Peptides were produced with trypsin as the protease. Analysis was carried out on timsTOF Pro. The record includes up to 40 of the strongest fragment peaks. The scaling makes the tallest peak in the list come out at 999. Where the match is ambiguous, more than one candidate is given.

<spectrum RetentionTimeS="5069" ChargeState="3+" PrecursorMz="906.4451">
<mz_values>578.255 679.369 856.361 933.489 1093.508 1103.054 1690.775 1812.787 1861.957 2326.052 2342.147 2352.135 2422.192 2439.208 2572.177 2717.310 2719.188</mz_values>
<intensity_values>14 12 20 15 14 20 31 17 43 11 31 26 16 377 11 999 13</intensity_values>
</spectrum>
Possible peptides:
* FMPHDIDPNLC(cam)THLIYAFSAINK (90%)
Chemical formula: C124H185N31O34S2; Monoisotopic mass: 2716.3142 Da; Precursor mass error: -0.3 ppm; Share of listed intensity explained: 93%; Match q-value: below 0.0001; Protein: chitinase (LOC116043514, A0A8D0AGS5); Observed mass: 2716.313 Da
Interpreted peaks: int(PHDID) (578.255), y6 (679.369), b7 (856.361), b18^2 (1093.508), y19^2 (1103.054), y16 (1861.957), b20-18 (2326.052), y20 (2342.147), y21-17 (2422.192), y21 (2439.208), prec (2717.310)